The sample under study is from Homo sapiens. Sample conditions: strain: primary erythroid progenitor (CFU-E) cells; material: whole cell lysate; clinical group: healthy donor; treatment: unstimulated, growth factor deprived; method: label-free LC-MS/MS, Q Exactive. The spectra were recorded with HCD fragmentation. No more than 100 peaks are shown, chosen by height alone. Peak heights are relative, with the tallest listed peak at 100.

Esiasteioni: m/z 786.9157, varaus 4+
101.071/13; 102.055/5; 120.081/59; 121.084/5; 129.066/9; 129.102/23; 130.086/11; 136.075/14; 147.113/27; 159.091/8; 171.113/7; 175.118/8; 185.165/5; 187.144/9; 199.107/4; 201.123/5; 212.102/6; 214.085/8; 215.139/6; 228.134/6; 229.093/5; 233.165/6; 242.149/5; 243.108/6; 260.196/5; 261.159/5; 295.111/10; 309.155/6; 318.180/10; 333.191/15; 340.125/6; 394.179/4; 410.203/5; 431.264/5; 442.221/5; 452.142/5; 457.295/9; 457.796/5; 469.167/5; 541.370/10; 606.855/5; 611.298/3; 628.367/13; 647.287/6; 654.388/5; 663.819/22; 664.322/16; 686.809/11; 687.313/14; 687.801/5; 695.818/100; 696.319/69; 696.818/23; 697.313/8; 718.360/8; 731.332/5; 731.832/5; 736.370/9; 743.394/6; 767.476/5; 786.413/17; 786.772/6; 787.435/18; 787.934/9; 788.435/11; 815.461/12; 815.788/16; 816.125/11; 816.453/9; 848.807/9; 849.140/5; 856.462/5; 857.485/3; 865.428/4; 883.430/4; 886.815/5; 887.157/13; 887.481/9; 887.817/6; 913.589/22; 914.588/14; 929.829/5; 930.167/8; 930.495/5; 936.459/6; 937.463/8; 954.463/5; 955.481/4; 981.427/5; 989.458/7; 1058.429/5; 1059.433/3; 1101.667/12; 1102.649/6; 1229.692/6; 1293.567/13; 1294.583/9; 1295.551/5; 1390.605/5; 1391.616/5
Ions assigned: a2 = 101.071; imm E = 102.055; imm F = 120.081; imm F+i = 121.084; b2 = 129.066; y1-18 = 129.102; y1-17 = 130.086; y1 = 147.113; b3 = 243.108; y2 = 260.196; b4-17 = 340.125; y8^2 = 457.295; y8^2+i = 457.796; b5-17 = 469.167; y5 = 541.370; y11-17^2 = 606.855; y22^3 = 815.461; y22^3+i = 815.788; y22^3+2i = 816.125; y22^3+3i = 816.453; y24^3 = 886.815; y24^3+i = 887.157; y8 = 913.589; y8+i = 914.588; y25^3 = 929.829; y25^3+i = 930.167; y25^3+2i = 930.495; y10 = 1101.667
Putative peptide: AGNNEDVSFSRPADLDLIQSTPFKPLALK isolated at M+1 - 90%
PTMs: none; Elemental formula: C140H223N37O45; Monoisotopic mass: 3142.6299 Da; Share of listed intensity explained: 32%; Protein match: Mitochondrial fission factor (MFF, Q9GZY8); Protein positions: 86-114; Taxon: Homo sapiens